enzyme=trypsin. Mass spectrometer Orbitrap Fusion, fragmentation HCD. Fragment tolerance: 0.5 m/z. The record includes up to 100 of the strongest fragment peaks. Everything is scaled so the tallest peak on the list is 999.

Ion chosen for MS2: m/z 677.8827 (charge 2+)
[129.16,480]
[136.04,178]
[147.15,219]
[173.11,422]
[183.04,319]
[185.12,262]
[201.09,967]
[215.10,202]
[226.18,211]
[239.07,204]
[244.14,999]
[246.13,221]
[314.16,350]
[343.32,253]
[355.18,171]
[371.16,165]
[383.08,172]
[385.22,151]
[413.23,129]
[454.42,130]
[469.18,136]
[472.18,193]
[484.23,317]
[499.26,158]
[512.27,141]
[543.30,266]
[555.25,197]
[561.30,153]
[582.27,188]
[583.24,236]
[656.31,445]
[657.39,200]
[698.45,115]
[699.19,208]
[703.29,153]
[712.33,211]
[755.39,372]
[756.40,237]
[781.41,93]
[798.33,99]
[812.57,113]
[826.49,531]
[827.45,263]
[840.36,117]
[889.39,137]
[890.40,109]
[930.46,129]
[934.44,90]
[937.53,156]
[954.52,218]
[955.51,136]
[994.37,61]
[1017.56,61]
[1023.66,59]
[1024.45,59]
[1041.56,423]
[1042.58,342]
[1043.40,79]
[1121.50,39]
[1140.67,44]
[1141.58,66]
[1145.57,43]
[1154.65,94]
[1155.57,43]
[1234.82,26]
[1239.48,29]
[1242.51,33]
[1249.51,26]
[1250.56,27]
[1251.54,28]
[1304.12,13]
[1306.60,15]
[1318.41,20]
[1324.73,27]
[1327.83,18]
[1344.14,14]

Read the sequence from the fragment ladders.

Precursor (2+) at m/z 677.8827: neutral mass 1353.751 Da.

In the y series, reading runs from the C-terminus and begins at water plus a proton (19.018):
y1 147.15: +128.13 = K/Q
y2 244.14: +96.99 = P
y3 343.32: +99.18 = V
y4 472.18: +128.86 = E
y5 543.30: +71.12 = A
y6 656.31: +113.01 = L/I
y7 755.39: +99.08 = V
y8 826.49: +71.10 = A
y9 954.52: +128.03 = K/Q
y10 1041.56: +87.04 = S
y11 1154.65: +113.09 = L/I
What is left from the last y ion to MH+: 200.11 = perhaps A + E, or C + P, or L/I + S, or T + V (order unknown)

With a proton (1.007) as the starting point, the b ladder from the N-terminus reads:
b2 201.09: +200.08 = perhaps A + E, or C + P, or L/I + S, or T + V (order unknown)
b3 314.16: +113.07 = L/I
b(n) 812.57: +498.41 = an unresolved gap

Together the steps give <200.08>LS(K/Q)AVLAEVP(K/Q), with each open stretch written as its mass. Any L could be I.

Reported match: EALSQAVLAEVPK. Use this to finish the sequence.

200.08 = EA (calculated 200.080)
Total: 1353.750 Da calculated, 1353.751 Da from the precursor.

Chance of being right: 0.99
Peak labels:
ion	m/z
y1	147.15
y2	244.14
y3	343.32
y4	472.18
y5	543.30
y6	656.31
y7	755.39
y8	826.49
y9	954.52
y10	1041.56
y11	1154.65
b2	201.09
b3	314.16
b8	812.57
y1-H2O	129.16
y2-H2O	226.18
y9-NH3	937.53
y10-H2O	1023.66
b2-H2O	183.04
b4-H2O	383.08
b6-H2O	582.27
b6-NH3	583.24
b10-H2O	994.37
a2	173.11
b5-NH3 or y10-H2O++	512.27
y6 13C	657.39
y7 13C	756.40
y8 13C	827.45
y9 13C	955.51
y10 13C	1042.58
y11 13C	1155.57